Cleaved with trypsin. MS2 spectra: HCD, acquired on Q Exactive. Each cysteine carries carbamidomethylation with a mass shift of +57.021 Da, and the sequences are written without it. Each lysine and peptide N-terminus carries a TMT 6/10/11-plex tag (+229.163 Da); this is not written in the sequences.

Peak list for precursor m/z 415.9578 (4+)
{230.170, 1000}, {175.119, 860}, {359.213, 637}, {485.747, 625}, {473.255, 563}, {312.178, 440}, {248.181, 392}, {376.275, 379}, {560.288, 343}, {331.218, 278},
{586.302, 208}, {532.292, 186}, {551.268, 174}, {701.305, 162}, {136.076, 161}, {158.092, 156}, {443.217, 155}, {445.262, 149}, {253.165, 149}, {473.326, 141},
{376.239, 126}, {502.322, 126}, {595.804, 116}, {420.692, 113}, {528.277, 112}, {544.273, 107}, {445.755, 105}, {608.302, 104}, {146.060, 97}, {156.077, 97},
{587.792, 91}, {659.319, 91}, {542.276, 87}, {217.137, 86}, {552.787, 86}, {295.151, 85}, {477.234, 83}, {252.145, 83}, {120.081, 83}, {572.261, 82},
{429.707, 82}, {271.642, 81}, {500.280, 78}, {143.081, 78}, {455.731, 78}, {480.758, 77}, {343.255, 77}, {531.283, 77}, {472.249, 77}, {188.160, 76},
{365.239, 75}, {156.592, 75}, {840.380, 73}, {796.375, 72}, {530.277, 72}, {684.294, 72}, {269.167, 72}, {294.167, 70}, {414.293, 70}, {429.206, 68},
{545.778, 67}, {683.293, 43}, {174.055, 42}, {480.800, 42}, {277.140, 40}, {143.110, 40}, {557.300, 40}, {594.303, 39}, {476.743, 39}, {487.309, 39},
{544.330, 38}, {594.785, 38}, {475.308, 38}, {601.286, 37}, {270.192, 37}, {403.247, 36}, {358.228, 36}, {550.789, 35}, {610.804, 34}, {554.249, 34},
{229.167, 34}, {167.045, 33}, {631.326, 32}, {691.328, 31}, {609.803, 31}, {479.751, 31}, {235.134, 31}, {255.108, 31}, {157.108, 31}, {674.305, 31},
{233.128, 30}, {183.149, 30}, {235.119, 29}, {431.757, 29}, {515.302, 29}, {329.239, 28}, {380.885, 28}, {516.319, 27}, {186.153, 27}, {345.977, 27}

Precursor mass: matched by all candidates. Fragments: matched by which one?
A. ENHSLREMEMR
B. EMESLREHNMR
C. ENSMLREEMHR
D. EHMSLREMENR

C, ENSMLREEMHR. Counting the matched b and y ions gives 4 for A, 3 for B, 16 for C and 2 for D.

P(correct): 99%
Peak assignments: 175.119 y1, 312.178 y2, 156.592 y2^2, 443.217 y3, 572.261 y4, 701.305 y5, 429.206 y6^2, 485.747 y7^2, 551.268 y8^2, 594.785 y9^2, 359.213 b1, 473.255 b2, 560.288 b3, 691.328 b4, 480.758 b6^2, 609.803 b8^2, 157.108 y1-H2O, 158.092 y1-NH3, 294.167 y2-H2O, 295.151 y2-NH3, 554.249 y4-H2O, 683.293 y5-H2O, 840.380 y6-NH3, 420.692 y6-NH3^2, 476.743 y7-H2O^2, 477.234 y7-NH3^2, 542.276 b3-H2O, 674.305 b4-NH3, 472.249 b6-NH3^2, 601.286 b8-NH3^2, 331.218 a1, 445.262 a2, 532.292 a3, 270.192 internal LR, 528.277 internal LREE, 530.277 internal MLRE, 230.170 tag ion